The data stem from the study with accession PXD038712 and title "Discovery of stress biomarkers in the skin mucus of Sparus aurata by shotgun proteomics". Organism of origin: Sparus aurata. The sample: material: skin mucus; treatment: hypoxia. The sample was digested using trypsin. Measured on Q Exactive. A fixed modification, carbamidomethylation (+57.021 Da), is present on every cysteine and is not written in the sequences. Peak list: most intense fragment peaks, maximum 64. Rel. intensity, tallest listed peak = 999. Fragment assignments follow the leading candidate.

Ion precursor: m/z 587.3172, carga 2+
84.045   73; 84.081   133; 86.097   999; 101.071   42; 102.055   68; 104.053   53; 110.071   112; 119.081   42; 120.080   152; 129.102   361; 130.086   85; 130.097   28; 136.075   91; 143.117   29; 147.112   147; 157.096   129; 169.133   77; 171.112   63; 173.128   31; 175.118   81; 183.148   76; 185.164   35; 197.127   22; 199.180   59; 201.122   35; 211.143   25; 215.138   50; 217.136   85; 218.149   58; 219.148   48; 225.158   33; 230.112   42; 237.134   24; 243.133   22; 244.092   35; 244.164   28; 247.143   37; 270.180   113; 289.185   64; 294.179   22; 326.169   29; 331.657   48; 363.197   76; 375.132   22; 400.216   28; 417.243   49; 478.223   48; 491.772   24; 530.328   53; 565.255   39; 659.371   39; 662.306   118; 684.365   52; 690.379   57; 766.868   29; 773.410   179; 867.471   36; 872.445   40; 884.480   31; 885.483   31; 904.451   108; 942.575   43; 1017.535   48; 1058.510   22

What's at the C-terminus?
K (lysine).

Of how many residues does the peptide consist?
11 residues in total.

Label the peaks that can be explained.
mz,ion
84.05,E-H2O immonium
84.08,K-NH3 immonium
86.10,L/I immonium
101.07,Q immonium
102.06,E immonium
104.05,M immonium
129.10,a2
130.09,y1-NH3
147.11,y1
157.10,b2
201.12,y2-NH3
215.14,int EI-CO
218.15,y2
243.13,int EI
244.09,int NE
270.18,b3
289.19,y3
375.13,int MNE
400.22,y4-NH3
417.24,y4
530.33,y5
659.37,y6
773.41,y7
904.45,y8
1017.54,y9

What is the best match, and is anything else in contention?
{"GVLMNEIQAAK": "99%"}
Probable co-eluting peptide: IGRIEDVTPIPSDSTR [z=3] - b2 171.11, y1 175.12, y3 363.20, y4 478.22, y5 565.26, y6 662.31, b6 684.37, y8 872.45, b8 884.48